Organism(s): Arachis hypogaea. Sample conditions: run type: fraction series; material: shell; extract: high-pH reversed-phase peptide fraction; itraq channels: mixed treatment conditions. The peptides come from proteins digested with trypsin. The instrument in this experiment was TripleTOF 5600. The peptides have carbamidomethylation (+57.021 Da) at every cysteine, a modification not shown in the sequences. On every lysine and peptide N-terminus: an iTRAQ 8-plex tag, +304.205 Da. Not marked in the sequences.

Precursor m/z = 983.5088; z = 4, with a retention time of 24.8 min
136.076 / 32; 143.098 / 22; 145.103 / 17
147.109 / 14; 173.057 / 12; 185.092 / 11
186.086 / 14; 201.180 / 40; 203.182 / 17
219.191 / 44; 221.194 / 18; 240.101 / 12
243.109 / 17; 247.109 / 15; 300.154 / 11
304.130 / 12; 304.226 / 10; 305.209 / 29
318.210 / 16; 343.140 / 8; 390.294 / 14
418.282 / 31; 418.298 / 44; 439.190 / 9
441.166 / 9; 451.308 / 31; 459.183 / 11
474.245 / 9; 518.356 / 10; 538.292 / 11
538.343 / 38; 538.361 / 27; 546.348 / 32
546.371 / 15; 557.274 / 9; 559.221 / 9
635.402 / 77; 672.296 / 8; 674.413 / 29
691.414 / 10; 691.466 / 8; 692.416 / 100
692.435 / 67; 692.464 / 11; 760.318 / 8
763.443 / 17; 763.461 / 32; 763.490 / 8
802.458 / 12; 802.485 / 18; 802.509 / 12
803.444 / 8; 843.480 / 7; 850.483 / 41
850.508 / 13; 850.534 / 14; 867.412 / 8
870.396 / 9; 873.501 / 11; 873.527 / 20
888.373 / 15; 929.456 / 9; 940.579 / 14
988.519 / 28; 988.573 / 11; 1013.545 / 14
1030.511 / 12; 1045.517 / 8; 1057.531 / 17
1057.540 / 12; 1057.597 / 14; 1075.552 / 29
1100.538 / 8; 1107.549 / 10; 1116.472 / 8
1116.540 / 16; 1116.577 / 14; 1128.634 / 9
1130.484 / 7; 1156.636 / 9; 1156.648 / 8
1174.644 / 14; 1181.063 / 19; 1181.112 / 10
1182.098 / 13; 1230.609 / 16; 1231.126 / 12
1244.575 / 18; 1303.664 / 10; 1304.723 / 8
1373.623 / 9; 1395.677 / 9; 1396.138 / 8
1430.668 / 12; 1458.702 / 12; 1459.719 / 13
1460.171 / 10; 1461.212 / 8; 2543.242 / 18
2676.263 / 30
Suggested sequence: LQQQADSVEGTVIDRDGDEVTDGGQYSAGPSK
Confidence in the match: firm
Mods: only the fixed ones | Elemental formula: C150[13C]14H264N46[15N]2O63 | Precursor error: +18.3 ppm | Intensity explained: 48%
Ions assigned:
ion	m/z
y1	451.308
y2	538.343
y3	635.402
y3²⁺	318.210
y4	692.416
y5	763.461
y6	850.483
y7	1013.545
b1	418.298
b2	546.348
b3	674.413
b4	802.485
b5	873.501
b6	988.519
b7	1075.552
b8	1174.644
b9	1303.664
b16²⁺	1030.511
b18²⁺	1116.540
b19²⁺	1181.063
b20²⁺	1230.609
b22	2676.263
b24²⁺	1395.677
b25²⁺	1459.719
b7-H2O	1057.540
b8-H2O	1156.636
b18-H2O²⁺	1107.549
b21-H2O	2543.242
a1	390.294
a2	518.356
internal PS	185.092
internal GQ	186.086
Imm-Y	136.076
tag ion	305.209